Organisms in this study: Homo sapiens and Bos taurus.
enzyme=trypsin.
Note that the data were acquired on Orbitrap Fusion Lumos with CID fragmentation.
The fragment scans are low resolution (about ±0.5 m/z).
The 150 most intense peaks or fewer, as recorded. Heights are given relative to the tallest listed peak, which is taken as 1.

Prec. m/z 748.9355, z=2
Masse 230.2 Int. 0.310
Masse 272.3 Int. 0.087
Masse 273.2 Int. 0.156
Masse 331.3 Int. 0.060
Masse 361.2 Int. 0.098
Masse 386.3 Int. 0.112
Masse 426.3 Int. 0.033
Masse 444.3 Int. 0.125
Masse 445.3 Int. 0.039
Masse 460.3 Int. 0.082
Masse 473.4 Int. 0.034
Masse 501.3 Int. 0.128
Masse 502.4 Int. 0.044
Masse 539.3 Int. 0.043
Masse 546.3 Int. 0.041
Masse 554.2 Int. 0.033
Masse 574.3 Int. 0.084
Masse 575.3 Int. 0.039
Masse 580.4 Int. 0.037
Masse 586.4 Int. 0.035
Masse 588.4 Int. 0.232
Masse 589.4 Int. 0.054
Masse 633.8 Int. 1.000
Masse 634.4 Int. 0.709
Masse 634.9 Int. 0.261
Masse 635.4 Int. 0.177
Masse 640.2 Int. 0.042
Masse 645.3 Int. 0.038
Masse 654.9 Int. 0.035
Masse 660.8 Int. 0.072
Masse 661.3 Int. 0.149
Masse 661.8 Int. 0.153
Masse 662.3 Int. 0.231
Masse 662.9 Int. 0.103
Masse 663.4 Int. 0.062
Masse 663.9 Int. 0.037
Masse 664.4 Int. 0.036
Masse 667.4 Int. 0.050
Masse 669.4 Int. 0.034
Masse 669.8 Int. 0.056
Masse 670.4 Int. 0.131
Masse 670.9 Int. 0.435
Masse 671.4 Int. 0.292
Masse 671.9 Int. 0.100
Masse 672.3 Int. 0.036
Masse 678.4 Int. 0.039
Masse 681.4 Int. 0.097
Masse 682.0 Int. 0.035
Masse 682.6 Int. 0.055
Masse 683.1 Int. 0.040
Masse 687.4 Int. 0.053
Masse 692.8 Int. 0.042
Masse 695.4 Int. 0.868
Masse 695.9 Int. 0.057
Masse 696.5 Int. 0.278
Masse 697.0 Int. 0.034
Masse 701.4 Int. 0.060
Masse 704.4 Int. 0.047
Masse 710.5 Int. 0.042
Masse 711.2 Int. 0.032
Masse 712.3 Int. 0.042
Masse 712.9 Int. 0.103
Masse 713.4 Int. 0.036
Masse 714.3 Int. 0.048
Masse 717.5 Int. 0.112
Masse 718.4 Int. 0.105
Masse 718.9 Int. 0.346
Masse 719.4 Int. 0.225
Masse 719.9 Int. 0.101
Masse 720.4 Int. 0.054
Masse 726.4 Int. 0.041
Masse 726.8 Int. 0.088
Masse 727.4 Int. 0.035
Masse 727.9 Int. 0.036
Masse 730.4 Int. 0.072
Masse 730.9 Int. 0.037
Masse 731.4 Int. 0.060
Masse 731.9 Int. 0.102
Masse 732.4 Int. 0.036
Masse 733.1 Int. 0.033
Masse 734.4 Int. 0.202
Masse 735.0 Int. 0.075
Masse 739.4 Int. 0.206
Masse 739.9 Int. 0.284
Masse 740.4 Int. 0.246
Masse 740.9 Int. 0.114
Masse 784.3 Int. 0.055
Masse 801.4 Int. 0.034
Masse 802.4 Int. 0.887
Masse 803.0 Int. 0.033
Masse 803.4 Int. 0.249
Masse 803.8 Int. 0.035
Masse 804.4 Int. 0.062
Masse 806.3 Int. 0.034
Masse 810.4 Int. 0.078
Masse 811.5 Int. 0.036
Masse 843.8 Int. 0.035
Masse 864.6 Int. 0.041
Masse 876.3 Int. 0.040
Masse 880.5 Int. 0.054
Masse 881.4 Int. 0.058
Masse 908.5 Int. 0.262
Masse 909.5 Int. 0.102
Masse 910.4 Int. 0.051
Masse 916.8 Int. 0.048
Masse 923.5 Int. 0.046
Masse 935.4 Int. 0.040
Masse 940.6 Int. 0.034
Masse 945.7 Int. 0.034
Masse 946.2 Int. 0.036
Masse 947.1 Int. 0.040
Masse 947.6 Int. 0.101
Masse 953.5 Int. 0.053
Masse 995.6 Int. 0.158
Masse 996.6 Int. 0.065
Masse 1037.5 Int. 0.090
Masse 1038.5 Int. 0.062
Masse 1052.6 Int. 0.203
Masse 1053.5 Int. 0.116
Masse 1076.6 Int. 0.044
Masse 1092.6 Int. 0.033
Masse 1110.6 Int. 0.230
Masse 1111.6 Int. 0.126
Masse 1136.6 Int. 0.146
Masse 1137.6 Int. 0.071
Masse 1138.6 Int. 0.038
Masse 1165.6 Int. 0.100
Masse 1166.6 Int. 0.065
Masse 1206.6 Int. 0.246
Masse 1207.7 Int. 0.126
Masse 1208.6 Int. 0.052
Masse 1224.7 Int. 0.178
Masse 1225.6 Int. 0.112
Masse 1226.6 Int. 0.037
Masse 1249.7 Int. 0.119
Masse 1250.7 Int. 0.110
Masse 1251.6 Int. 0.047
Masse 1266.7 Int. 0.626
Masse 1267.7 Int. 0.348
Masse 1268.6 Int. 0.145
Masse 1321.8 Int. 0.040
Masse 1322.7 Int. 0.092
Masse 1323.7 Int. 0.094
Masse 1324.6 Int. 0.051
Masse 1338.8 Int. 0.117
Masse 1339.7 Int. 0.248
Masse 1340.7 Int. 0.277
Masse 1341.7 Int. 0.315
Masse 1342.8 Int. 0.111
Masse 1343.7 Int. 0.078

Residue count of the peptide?
The peptide has 8 residues.

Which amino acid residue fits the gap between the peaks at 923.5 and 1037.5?
They sit 114.0 apart, and that matches asparagine (N) (residue mass 114.0).

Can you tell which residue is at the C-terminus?
R, that is, arginine.

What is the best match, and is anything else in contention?
[+229.1629]-MVNLDK[+229.1629]YR
Conf.: 98%

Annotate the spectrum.
ion	m/z
b1+	361.2
b2+	460.3
a3+	546.3
b3+	574.3
b3+ M+1	575.3
b4-H2O+	669.4
b4-NH3+	670.4
y3-NH3+	678.4
b4+	687.4
y3+	695.4
precursor-H2O++	739.9
b5-H2O+	784.3
b5+	802.4
y4+	810.4
y4+ M+1	811.5
y5+	923.5
y6+	1037.5
y6+ M+1	1038.5
y7+	1136.6
y7+ M+1	1137.6
b7+	1322.7
b7+ M+1	1323.7

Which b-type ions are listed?
b1, b2, b3, b4, b5 and b7.

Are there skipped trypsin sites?
Yes, 1; the enzyme did not cut after K6.